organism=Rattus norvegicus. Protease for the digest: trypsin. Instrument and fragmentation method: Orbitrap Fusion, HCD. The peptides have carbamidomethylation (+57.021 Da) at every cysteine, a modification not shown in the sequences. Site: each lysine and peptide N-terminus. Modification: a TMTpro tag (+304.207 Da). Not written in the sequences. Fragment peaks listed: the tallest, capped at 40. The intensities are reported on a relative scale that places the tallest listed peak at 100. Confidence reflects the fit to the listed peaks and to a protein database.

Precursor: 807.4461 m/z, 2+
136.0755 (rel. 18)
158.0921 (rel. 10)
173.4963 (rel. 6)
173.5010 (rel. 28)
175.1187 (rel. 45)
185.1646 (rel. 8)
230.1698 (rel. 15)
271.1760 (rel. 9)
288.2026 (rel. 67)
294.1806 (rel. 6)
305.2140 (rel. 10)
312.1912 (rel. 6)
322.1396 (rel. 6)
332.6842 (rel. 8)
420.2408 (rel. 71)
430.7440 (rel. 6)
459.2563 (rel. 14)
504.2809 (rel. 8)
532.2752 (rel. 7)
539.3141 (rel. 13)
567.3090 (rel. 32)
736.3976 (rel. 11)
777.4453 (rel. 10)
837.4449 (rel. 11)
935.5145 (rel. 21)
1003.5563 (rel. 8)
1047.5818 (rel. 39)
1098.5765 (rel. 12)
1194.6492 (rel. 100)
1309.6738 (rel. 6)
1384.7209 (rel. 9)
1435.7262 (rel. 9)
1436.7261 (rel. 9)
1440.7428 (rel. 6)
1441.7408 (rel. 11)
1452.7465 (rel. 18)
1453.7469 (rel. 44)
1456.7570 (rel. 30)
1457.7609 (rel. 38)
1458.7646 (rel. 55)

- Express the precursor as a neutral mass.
  The neutral mass is 1612.878 Da, from (m/z − 1.00728) × 2.

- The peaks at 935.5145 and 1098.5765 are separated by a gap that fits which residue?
  For a gap of 163.0620, the match is tyrosine (Y), with residue mass 163.0633.

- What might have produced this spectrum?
  DFPLTGYVELR (firm)

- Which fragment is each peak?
  175.1187 y1
288.2026 y2
736.3976 y6
837.4449 y7
1047.5818 y9
1194.6492 y10
420.2408 b1
567.3090 b2
777.4453 b4
935.5145 b6
1098.5765 b7
158.0921 y1-NH3
271.1760 y2-NH3
539.3141 a2
294.1806 int. PLT-H2O
312.1912 int. PLT
322.1396 int. TGY
459.2563 int. FPLT
532.2752 int. PLTGY
136.0755 Imm-Y
305.2140 tag ion

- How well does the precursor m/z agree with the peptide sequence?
  We calculate m/z 807.4466, so the error is -0.6 ppm.

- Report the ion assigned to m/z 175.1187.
  Peak at m/z 175.1187, assigned y1: the last residue (R), charge 1+.